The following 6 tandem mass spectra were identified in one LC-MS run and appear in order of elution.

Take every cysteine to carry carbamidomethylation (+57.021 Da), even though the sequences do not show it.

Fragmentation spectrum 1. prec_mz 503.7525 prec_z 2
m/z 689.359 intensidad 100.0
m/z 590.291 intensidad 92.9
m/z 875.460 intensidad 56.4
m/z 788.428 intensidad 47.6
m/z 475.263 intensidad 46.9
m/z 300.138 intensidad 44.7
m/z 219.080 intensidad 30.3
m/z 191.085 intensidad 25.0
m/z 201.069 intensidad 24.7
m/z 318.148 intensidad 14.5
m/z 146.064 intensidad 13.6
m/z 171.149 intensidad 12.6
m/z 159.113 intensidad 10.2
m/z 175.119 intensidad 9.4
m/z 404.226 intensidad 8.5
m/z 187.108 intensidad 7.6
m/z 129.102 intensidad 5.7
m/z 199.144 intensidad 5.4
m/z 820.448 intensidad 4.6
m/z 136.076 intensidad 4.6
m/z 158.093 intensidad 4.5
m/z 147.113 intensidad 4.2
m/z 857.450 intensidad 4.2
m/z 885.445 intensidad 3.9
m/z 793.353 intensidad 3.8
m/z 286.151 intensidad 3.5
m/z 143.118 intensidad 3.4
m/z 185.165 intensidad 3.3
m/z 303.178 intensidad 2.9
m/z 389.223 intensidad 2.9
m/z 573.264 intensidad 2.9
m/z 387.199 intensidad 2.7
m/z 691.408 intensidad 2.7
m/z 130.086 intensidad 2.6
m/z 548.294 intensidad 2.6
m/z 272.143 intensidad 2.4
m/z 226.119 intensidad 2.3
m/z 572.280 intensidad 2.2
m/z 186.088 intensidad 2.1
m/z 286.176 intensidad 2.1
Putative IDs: {"MSVVDATQR": "99%"}
Assigned peaks:
158.093,y1-NH3+
159.113,int SV-CO
171.149,int VV-CO
175.119,y1+
187.108,int SV
191.085,a2+
199.144,int VV
201.069,b2-H2O+
219.080,b2+
286.151,y2-NH3+
286.176,int SVV
300.138,b3-H2O+
303.178,y2+
318.148,b3+
387.199,y3-NH3+
404.226,y3+
475.263,y4+
572.280,y5-H2O+
573.264,y5-NH3+
590.291,y5+
689.359,y6+
788.428,y7+
857.450,y8-H2O+
875.460,y8+

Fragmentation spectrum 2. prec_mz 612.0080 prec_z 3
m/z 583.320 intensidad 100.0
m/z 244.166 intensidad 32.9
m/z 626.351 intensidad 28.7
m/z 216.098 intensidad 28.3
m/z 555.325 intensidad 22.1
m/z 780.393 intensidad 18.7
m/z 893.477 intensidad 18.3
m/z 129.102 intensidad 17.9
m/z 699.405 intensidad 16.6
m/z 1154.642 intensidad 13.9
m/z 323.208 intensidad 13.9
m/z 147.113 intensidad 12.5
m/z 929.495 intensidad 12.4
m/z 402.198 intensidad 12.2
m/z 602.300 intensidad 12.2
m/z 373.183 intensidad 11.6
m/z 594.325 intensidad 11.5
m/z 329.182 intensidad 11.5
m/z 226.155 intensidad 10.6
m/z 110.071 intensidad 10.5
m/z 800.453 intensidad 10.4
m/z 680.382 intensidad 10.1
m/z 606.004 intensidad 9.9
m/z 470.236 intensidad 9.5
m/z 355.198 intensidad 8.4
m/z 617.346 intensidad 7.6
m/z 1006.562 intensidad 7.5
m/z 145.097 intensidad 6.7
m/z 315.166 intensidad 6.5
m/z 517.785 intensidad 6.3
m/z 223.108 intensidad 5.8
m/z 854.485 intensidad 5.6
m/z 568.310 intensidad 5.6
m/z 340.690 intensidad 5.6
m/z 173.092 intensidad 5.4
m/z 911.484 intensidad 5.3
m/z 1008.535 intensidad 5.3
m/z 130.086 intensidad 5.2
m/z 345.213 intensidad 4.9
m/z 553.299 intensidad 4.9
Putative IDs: {"RSEPLPPKETPSVATPK": "99%"}
Assigned peaks:
129.102,y1-H2O+
130.086,y1-NH3+
145.097,int AT-CO
147.113,y1+
173.092,int AT
226.155,y2-H2O+
244.166,y2+
323.208,int PPK
340.690,b6++
345.213,y3+
355.198,int PKE
373.183,b3+
470.236,b4+
517.785,b9++
553.299,int PPKET
555.325,a5+
568.310,b10++
583.320,b5+
606.004,precursor-H2O+++
617.346,y12-H2O++
626.351,y12++
699.405,y7+
800.453,y8+
911.484,y9-H2O+
929.495,y9+
1154.642,y11+

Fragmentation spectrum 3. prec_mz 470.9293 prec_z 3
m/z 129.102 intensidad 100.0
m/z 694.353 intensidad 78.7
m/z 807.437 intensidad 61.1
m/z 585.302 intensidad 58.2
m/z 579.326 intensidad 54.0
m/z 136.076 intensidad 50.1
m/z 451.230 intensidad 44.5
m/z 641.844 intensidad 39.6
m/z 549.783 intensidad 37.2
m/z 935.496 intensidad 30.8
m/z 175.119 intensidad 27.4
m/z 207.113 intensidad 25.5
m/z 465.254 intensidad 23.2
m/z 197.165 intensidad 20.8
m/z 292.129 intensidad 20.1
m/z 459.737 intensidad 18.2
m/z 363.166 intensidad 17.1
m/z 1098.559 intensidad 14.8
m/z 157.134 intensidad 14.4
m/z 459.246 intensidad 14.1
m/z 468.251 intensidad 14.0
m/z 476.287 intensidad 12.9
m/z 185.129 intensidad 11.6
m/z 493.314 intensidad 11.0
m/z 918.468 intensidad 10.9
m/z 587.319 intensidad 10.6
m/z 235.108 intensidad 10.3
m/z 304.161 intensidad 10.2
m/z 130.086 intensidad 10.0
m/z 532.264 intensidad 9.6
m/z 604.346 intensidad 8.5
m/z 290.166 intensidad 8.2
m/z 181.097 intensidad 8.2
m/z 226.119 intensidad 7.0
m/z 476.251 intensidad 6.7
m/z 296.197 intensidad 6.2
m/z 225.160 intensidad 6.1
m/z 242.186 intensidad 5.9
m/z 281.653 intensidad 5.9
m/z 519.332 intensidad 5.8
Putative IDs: {"KLAYQIDKFER": "99%"}
Assigned peaks:
136.076,Imm-Y
157.134,int LA-CO
175.119,y1+
185.129,int LA
207.113,int AY-CO
225.160,b2-NH3+
226.119,y3++
235.108,int AY
242.186,b2+
281.653,y4-NH3++
290.166,y4++
292.129,int YQ
296.197,b3-NH3+
304.161,y2+
363.166,int AYQ
451.230,y3+
459.246,y7-H2O++
459.737,y7-NH3++
465.254,precursor-NH3+++
468.251,y7++
476.251,int LAYQ
476.287,b4+
549.783,y8++
579.326,y4+
585.302,y9++
587.319,b5-NH3+
604.346,b5+
641.844,y10++
694.353,y5+
807.437,y6+
918.468,y7-NH3+
935.496,y7+
1098.559,y8+

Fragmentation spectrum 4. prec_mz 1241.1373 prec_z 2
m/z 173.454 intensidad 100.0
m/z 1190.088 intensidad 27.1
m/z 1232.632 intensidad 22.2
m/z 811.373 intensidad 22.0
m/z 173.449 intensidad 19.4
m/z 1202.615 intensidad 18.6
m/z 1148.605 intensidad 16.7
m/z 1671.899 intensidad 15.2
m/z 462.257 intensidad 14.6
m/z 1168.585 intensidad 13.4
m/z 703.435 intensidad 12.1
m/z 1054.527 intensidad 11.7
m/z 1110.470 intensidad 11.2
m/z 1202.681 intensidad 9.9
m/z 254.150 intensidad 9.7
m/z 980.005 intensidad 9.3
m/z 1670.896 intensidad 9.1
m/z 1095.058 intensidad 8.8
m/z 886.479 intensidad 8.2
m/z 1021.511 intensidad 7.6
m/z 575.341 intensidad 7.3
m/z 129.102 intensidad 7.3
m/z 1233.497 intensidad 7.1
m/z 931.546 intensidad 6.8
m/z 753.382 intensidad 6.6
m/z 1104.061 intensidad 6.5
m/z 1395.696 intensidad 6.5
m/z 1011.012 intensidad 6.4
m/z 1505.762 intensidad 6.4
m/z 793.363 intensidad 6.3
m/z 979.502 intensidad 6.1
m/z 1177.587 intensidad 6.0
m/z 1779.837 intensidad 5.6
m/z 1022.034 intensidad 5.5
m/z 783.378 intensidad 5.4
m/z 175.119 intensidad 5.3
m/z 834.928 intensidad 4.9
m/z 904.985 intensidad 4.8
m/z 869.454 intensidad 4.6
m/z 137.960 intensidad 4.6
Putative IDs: {"GEGPVFSHPITNQADLDKLSVEK": "90%"}
Assigned peaks:
129.102,y1-H2O+
254.150,int GPV
462.257,y4+
575.341,y5+
703.435,y6+
783.378,a8+
793.363,b8-H2O+
811.373,b8+
931.546,y8+
1021.511,b10+
1232.632,precursor-NH3++
1670.896,y15+
1671.899,y15+ iso1

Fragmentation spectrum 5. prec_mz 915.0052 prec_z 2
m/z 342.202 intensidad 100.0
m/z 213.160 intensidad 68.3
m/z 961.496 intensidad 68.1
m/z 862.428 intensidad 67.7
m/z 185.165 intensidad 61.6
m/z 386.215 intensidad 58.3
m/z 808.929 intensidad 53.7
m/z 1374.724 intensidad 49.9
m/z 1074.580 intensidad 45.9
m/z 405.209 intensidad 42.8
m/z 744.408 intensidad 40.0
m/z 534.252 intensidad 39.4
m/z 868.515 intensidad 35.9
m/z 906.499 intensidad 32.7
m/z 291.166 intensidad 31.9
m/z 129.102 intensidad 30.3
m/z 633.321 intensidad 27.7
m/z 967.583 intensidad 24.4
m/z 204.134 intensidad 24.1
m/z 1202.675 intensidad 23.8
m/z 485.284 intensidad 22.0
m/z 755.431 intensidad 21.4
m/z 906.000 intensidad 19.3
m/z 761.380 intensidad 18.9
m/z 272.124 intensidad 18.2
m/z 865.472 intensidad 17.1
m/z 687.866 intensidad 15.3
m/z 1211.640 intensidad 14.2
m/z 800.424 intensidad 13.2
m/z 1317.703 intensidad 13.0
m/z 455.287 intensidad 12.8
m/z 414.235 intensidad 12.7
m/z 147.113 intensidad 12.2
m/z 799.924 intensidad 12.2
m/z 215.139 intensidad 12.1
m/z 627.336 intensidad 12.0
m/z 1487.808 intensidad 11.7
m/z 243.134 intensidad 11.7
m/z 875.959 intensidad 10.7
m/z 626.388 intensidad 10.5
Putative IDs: {"VIEIGDKIVTQVENSGK": "99%"}
Assigned peaks:
129.102,y1-H2O+
147.113,y1+
185.165,a2+
204.134,y2+
213.160,b2+
215.139,int IE-CO
243.134,int IE
291.166,y3+
342.202,b3+
405.209,y4+
414.235,int IGDK
455.287,b4+
534.252,y5+
627.336,b6+
633.321,y6+
687.866,y13++
744.408,y14++
755.431,b7+
761.380,y7+
799.924,y15-H2O++
800.424,y15-H2O++ iso1
808.929,y15++
862.428,y8+
865.472,y16++
868.515,b8+
906.000,precursor-H2O++
906.499,precursor-NH3++
961.496,y9+
967.583,b9+
1074.580,y10+
1202.675,y11+
1317.703,y12+
1374.724,y13+
1487.808,y14+

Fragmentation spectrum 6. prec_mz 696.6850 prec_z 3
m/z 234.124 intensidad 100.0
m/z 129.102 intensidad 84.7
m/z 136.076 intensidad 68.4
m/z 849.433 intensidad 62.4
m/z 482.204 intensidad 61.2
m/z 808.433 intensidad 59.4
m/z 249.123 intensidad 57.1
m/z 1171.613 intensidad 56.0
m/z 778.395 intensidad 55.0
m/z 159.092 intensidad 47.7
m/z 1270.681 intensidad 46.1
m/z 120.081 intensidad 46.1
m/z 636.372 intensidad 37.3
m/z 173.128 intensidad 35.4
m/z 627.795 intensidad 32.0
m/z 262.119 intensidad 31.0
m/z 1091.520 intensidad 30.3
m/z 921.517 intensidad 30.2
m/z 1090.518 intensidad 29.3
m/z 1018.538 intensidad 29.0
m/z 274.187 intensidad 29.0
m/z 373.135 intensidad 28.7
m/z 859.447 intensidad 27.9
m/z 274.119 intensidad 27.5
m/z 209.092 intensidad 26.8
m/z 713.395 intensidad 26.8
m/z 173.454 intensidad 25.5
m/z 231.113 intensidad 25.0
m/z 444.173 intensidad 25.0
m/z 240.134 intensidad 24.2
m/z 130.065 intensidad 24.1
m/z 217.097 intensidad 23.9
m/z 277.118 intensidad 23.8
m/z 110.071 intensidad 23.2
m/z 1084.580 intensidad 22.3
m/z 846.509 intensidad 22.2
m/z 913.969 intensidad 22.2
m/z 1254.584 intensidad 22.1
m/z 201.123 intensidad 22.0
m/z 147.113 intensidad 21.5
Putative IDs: {"NFADDAAIVSYIGYIGDRK": "90%"}
Assigned peaks:
120.081,Imm-F
129.102,y1-H2O+
136.076,Imm-Y
147.113,y1+
234.124,a2+
262.119,b2+
373.135,int ADDA
808.433,y7+
913.969,y17++
921.517,y8+
1084.580,y9+
1171.613,y10+
1270.681,y11+

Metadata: The study covers Sulfurospirillum multivorans and Sulfurospirillum cavolei NBRC 109482. Proteomics of Sulfurospirillum multivorans and Sulfurospirillum cavolei to study fermentative hydrogen production. Cells were grown on pyruvate alone (fermentation) or pyruvate with fumarate as electron acceptor (respiration), and their proteomes were compared to identify the hydrogenase and enzymes involved in fermentation. Cells lysed by bead mill; crude extract run briefly into SDS gel, band excised, reduced, alkylated, trypsin digested, ZipTip desalted; nano-LC C18 90 min gradient, Orbitrap Fusion DDA with HCD. The sample: material: cells; extract: crude extract, short SDS gel cleanup. The proteins were cleaved with trypsin. The fragmentation method was HCD, and the measurements were made on Orbitrap Fusion.